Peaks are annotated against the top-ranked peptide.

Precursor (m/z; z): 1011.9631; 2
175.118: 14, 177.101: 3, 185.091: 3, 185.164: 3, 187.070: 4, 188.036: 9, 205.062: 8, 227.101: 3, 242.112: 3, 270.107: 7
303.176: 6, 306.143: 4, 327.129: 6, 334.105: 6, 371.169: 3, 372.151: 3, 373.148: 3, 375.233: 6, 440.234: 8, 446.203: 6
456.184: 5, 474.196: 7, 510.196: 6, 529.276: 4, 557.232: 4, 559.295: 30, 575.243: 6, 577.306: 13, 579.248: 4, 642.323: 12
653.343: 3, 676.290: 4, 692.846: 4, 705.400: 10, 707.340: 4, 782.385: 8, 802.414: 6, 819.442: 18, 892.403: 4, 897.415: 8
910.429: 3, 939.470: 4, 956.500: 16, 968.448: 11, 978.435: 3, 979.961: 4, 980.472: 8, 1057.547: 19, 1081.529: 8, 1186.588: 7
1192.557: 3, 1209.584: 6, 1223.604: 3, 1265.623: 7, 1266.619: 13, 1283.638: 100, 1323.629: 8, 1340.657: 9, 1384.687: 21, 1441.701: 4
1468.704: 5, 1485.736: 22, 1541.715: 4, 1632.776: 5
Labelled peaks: 175.118 (y1 +R) | 375.233 (y3 +SL) | 577.306 (y4 +W[Oxidation]) | 705.400 (y5 +K) | 819.442 (y6 +N) | 956.500 (y7 +H) | 1057.547 (y8 +T) | 529.276 (y8^2) | 1186.588 (y9 +E) | 1283.638 (y10 +P) | 642.323 (y10^2) | 1384.687 (y11 +T) | 692.846 (y11^2) | 1485.736 (y12 +T) | 205.062 (b2 +GM[Oxidation]) | 334.105 (b3 +E) | 559.295 (y4-H2O) | 802.414 (y6-NH3) | 939.470 (y7-NH3) | 1265.623 (y10-H2O) | 1266.619 (y10-NH3) | 1468.704 (y12-NH3) | 270.107 (b3-CH4SO) | 327.129 (b4-CH4SO) | 474.196 (b5-CH4SO) | 575.243 (b6-CH4SO) | 676.290 (b7-CH4SO) | 979.961 (precursor-CH4SO^2) | 187.070 (int(EG)) | 227.101 (int(PE)) | 306.143 (int(GFT)) | 579.248 (int(PETHN)) | 707.340 (int(PETHNK))
ID: GM[Oxidation]EGFTTPETHNKW[Oxidation]SLR (90%)
Chemical formula: C87H131N25O29S
Calculated monoisotopic mass: 2021.9265 Da
Mass error: -7.4 ppm
Intensity explained: 71%
Bonds covered: 13 of 16
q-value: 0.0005
Protein: glutaryl-CoA dehydrogenase (ETF) (Fjoh_1290, A5FKE5)
Observed mass: 2021.912 Da
Order not fixed by the main ion series: G1-M2, G4-F5, S15-L16

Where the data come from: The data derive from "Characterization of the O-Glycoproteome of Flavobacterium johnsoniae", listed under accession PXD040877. The sample was obtained from Flavobacterium johnsoniae UW101. Enzyme used for proteolysis: trypsin. Instrument for these spectra: Orbitrap Fusion Lumos.